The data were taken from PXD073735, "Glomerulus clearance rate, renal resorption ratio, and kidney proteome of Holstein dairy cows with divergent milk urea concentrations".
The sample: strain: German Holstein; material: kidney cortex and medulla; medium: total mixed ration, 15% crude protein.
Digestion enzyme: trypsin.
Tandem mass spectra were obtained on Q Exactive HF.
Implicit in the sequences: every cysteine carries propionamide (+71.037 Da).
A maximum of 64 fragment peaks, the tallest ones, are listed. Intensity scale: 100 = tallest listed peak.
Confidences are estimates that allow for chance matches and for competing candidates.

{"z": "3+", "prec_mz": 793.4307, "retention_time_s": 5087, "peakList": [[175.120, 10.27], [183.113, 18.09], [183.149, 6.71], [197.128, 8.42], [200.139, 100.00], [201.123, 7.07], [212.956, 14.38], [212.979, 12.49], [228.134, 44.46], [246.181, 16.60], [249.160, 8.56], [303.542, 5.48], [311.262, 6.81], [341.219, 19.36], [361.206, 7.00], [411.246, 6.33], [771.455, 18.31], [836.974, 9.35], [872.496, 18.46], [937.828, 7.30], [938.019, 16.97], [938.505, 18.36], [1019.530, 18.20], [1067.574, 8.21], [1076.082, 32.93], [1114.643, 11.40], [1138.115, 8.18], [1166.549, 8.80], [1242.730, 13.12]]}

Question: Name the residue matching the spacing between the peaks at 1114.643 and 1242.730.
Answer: The interval measures 128.087 and matches lysine (K), residue mass 128.095.

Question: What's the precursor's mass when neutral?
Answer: That works out to 2377.270 Da: (m/z − 1.00728) × 3.

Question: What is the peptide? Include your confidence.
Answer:
1. NILYMASETIKELTPSLLDVK (prob. 99%)

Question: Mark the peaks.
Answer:
  183.113 internal SL-H2O
  200.139 a2
  201.123 internal SL
  228.134 b2
  246.181 y2
  341.219 b3
  361.206 y3
  771.455 y7
  836.974 y15 2+
  872.496 y8
  938.019 y17 2+
  1019.530 y18 2+
  1067.574 y19-NH3 2+
  1076.082 y19 2+
  1114.643 y10
  1242.730 y11

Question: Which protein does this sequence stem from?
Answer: Glycine N-acyltransferase (GLYAT, Q2KIR7), residues 130 to 150; number of other genes with the same peptide: 1.

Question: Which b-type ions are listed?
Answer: b2 and b3.

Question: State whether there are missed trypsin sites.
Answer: Yes; the enzyme missed 1, after K11.

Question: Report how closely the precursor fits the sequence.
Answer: theoretical_mz=793.4344; error=-4.7 ppm.